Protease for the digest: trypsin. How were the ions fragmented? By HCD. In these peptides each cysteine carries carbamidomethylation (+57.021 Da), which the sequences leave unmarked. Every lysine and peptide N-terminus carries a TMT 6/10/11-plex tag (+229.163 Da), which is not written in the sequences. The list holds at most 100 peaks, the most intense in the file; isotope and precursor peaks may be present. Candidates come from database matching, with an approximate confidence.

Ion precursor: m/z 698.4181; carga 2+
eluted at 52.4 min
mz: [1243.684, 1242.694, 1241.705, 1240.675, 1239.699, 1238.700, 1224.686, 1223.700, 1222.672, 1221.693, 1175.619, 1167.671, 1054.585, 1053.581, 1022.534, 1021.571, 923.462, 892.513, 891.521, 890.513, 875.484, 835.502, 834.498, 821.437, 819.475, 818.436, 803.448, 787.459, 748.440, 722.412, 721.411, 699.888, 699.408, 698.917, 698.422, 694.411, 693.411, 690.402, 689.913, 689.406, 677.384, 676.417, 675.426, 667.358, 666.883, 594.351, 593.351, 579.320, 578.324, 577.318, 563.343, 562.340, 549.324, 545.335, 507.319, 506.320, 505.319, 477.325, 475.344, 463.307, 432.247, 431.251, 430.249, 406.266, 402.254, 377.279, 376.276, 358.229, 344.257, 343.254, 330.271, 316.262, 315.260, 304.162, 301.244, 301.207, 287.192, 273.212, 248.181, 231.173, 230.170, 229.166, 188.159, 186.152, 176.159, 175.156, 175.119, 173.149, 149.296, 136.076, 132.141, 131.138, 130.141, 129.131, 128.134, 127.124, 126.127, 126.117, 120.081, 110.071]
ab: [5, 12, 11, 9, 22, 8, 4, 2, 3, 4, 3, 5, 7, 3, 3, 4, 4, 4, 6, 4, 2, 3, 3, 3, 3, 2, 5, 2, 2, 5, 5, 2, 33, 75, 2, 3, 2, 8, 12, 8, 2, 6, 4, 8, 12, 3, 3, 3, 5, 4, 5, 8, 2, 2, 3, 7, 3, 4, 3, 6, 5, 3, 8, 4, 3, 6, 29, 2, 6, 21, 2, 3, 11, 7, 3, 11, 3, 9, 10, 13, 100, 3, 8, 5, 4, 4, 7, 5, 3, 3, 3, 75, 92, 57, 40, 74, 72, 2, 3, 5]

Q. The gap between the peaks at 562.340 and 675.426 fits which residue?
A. The gap comes to 113.086. The residue that fits is leucine or isoleucine (L/I), residue mass 113.084.

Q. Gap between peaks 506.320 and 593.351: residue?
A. The observed gap, 87.031, agrees with the residue mass of serine (S), 87.032.

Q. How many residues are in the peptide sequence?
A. It contains 8 residues.

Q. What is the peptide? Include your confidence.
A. LYSQLGEK
Probability correct: 0.99
Competing matches: none

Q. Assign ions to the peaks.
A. whole tag = 230.170 | reporter = 130.141 | reporter = 131.138 | reporter = 127.124 | reporter = 126.127 | reporter = 129.131 | reporter = 128.134 | y1 = 376.276 | b1 = 343.254 | whole tag+i = 231.173 | p-NH3^2 = 689.913 | a1 = 315.260 | p-H2O^2 = 689.406 | y3 = 562.340 | b2 = 506.320 | b6 = 891.521 | b1+i = 344.257 | y1+i = 377.279 | b4 = 721.411 | b4+i = 722.412 | y3+i = 563.343 | y4 = 675.426 | y6 = 890.513 | b2+i = 507.319 | b3 = 593.351 | y5^2 = 402.254 | reporter+i = 132.141 | y2 = 505.319 | y7 = 1053.581 | a1+i = 316.262 | imm Y = 136.076 | b5 = 834.498 | reporter = 126.117 | p^2 = 698.422 | a4 = 693.411

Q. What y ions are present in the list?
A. y1, y2, y3, y4, y5, y6 and y7.